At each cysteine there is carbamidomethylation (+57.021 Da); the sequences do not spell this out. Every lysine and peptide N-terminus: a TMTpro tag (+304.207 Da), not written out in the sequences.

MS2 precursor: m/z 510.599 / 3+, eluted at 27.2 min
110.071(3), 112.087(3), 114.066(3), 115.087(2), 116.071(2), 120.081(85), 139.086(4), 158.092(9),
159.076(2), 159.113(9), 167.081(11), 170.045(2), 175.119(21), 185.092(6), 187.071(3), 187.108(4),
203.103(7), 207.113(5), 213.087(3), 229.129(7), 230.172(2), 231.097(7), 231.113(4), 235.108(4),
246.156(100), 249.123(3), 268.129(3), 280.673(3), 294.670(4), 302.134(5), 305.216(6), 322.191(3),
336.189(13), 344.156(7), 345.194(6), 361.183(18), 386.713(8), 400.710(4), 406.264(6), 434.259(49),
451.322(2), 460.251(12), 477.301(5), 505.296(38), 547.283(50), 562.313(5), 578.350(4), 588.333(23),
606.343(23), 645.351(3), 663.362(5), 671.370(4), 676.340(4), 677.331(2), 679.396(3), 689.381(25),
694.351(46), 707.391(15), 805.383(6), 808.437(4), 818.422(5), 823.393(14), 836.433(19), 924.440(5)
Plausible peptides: {"EATTEFSVDAR": "99%"}
PTMs: only the fixed ones; Molecular formula: C59[13C]7H105N15[15N]2O24; Intensity explained: 87%; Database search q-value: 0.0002; Order taken from the database: none
Peak assignments:
110.071(3) (unassigned), 112.087(3) (immonium R-17), 114.066(3) (unassigned), 115.087(2) (unassigned), 116.071(2) (unassigned), 120.081(85) (immonium F), 139.086(4) (unassigned), 158.092(9) (y1-17),
159.076(2) (int(DA-28)), 159.113(9) (int(SV-28)), 167.081(11) (unassigned), 170.045(2) (unassigned), 175.119(21) (y1), 185.092(6) (int(TT-18)), 187.071(3) (int(DA)), 187.108(4) (int(SV)),
203.103(7) (int(TT)), 207.113(5) (int(FS-28)), 213.087(3) (int(TE-18)), 229.129(7) (y2-17), 230.172(2) (unassigned), 231.097(7) (int(TE)), 231.113(4) (unassigned), 235.108(4) (int(FS)),
246.156(100) (y2), 249.123(3) (unassigned), 268.129(3) (unassigned), 280.673(3) (unassigned), 294.670(4) (unassigned), 302.134(5) (int(SVD)), 305.216(6) (cleaved tag), 322.191(3) (unassigned),
336.189(13) (unassigned), 344.156(7) (y3-17), 345.194(6) (unassigned), 361.183(18) (y3), 386.713(8) (unassigned), 400.710(4) (unassigned), 406.264(6) (a1), 434.259(49) (b1),
451.322(2) (unassigned), 460.251(12) (y4), 477.301(5) (a2), 505.296(38) (b2), 547.283(50) (y5), 562.313(5) (unassigned), 578.350(4) (a3), 588.333(23) (b3-18),
606.343(23) (b3), 645.351(3) (unassigned), 663.362(5) (unassigned), 671.370(4) (unassigned), 676.340(4) (y6-18), 677.331(2) (y6-17), 679.396(3) (a4), 689.381(25) (b4-18),
694.351(46) (y6), 707.391(15) (b4), 805.383(6) (y7-18), 808.437(4) (a5), 818.422(5) (b5-18), 823.393(14) (y7), 836.433(19) (b5), 924.440(5) (y8)

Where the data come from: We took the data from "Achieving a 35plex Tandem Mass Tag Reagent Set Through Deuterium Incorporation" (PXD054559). Taxon: Homo sapiens. The sample: material: cells. Proteolytic enzyme: trypsin. Spectra were acquired by HCD fragmentation.